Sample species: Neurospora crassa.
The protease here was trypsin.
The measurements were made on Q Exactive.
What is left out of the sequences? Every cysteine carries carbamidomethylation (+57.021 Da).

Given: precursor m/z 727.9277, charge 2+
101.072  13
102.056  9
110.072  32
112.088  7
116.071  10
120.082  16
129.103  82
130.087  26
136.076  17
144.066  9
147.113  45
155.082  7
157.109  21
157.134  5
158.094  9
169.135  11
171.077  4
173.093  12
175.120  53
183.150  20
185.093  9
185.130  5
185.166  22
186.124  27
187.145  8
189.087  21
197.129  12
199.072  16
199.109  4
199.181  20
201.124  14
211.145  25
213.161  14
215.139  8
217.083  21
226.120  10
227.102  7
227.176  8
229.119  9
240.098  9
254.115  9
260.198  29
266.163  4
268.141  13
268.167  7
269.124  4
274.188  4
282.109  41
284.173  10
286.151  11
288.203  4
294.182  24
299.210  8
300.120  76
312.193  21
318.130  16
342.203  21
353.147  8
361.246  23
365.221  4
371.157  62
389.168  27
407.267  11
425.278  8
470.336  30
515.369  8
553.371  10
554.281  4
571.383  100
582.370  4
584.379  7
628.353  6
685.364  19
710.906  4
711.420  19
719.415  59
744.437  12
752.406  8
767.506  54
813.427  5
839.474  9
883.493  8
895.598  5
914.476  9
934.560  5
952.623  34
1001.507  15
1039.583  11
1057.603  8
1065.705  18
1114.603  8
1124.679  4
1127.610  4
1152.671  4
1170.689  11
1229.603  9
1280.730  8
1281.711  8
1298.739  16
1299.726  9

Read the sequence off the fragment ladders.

With a charge of 2+, the precursor at m/z 727.9277 amounts to 1453.841 Da as a neutral molecule.

The y ions, taken from the C-terminus, build up from water plus a proton (19.018):
y1 175.120: +156.102 = R
y ion 744.437: +569.317 = a stretch that the mass alone does not identify
y ion 1057.603: +313.166 = a stretch that the mass alone does not identify
y ion 1170.689: +113.086 = L/I
y ion 1298.739: +128.050 = Q
Remaining mass between the last y ion and MH+: 156.11 = R

Here is the b series, read from the N-terminus and starting from a proton (1.007):
b ion 582.370: +581.363 = a stretch that the mass alone does not identify
b ion 711.420: +129.050 = E
b ion 839.474: +128.054 = Q
b ion 1039.583: +200.109 = a gap that may be L/I + S, or T + V (this step gives no order)
b ion 1152.671: +113.088 = L/I
b ion 1280.730: +128.059 = Q
Whole peptide (MH+, less water) minus the last b ion: 156.11 = R

The complement of y 1057.603 lies 184.12 from b 582.370: a gap that may be A + L/I (this step gives no order)

Putting the steps together: RQL{184.12}EQ{200.109}LQR. This is not a full sequence. Each L may be isoleucine.

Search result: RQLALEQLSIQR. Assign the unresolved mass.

184.12 = AL (calculated 184.121)
200.109 = LS (calculated 200.116)
The whole peptide comes to 1453.837 Da, against 1453.841 measured.

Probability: 0.99
Annotated peaks: [(101.072, "immonium Q"), (102.056, "immonium E"), (112.088, "immonium R-NH3"), (157.109, "y1-H2O"), (158.094, "y1-NH3"), (175.120, "y1"), (268.141, "b2-NH3"), (286.151, "y2-NH3"), (582.370, "b5"), (711.420, "b6"), (719.415, "precursor-NH3^2"), (744.437, "y6"), (839.474, "b7"), (934.560, "b8-H2O"), (1039.583, "b9"), (1057.603, "y9"), (1124.679, "a10"), (1152.671, "b10"), (1170.689, "y10"), (1280.730, "b11"), (1281.711, "y11-NH3"), (1298.739, "y11")]